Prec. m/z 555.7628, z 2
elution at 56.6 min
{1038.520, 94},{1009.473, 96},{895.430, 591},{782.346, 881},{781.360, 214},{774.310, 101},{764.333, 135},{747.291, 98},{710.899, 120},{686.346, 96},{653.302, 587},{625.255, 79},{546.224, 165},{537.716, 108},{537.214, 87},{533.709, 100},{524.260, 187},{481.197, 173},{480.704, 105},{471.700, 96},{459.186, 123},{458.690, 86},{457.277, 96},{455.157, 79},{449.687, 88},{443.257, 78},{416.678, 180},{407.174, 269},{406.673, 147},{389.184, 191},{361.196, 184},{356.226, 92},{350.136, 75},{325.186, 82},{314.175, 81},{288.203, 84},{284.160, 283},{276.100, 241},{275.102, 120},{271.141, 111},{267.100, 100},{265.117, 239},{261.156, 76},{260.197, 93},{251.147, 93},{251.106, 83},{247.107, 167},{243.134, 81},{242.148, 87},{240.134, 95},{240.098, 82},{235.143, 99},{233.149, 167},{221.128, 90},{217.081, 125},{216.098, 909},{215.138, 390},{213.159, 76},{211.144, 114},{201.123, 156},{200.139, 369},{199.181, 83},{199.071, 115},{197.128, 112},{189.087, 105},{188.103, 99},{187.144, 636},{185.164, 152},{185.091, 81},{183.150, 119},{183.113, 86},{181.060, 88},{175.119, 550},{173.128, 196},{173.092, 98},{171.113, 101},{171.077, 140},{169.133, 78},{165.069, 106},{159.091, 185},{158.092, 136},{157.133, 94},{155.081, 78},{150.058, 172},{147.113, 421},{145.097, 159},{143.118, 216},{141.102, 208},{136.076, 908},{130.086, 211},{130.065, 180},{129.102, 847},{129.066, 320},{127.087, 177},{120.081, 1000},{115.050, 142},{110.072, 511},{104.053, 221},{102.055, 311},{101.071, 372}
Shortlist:
1) TNIQ[+0.9840]EYWR (prob. 0.98)
Modified residues: deamidation on Q4
Formula: C50H71N13O16
Precursor error: -2.8 ppm
Intensity explained: 29%
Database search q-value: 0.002
Observed mass: 1109.511 Da
Residues the ladder does not order: none
Explained peaks: 216.10 (b2), 136.08 (imm. Y), 782.35 (y5), 895.43 (y6), 653.30 (y4), 175.12 (y1), 102.06 (imm. E), 524.26 (y3), 159.09 (imm. W), 361.20 (y2), 158.09 (y1-NH3), 764.33 (y5-H2O), 199.07 (b2-NH3), 188.10 (a2), 1009.47 (y7)

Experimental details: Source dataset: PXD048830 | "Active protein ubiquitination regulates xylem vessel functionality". The sample comes from Arabidopsis thaliana. Conditions of this sample: material: seedling; treatment: dexamethasone (DEX); dose: 10 uM; time: 6 h; medium: Murashige and Skoog medium; extract: ubiquitin remnant (K-ε-GG) peptide immunoprecipitation. Cleaved with trypsin. The instrument in this experiment was Q Exactive Plus; ions were fragmented by HCD.